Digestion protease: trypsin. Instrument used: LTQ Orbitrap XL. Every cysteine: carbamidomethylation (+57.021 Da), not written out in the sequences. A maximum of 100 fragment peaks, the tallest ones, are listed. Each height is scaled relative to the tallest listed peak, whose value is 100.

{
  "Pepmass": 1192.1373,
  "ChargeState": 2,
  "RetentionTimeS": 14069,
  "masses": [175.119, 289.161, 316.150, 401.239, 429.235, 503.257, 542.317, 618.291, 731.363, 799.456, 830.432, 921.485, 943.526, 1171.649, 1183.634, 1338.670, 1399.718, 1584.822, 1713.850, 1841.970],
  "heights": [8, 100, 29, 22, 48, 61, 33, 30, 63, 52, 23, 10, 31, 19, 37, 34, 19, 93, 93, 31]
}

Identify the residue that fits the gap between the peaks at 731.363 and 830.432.
Between the peaks lies a gap of 99.069, matching valine (V), for which the residue mass is 99.068.

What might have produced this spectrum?
VTDILKEGQEVEVLVLDVDNR [99%]

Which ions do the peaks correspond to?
{"y1": 175.119, "y2": 289.161, "b3": 316.150, "a4": 401.239, "b4": 429.235, "y4": 503.257, "b5": 542.317, "y5": 618.291, "y6": 731.363, "b7": 799.456, "y7": 830.432, "y16 2+": 921.485, "y8": 943.526, "y10": 1171.649, "prec-NH3 2+": 1183.634, "y12": 1399.718, "y14": 1584.822, "y15": 1713.850, "y16": 1841.970}

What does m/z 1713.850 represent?
Assignment for m/z 1713.850: y15, i.e. the last 15 residues (EGQEVEVLVLDVDNR), charge 1+.

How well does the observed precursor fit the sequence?
Theoretical m/z 1192.1394; mass error -1.8 ppm.

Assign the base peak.
The ion y2 accounts for m/z 289.161: the last 2 residues (NR), charge 1+.

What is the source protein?
Polyribonucleotide nucleotidyltransferase (pnp, Q88DW0), residues 663 to 683.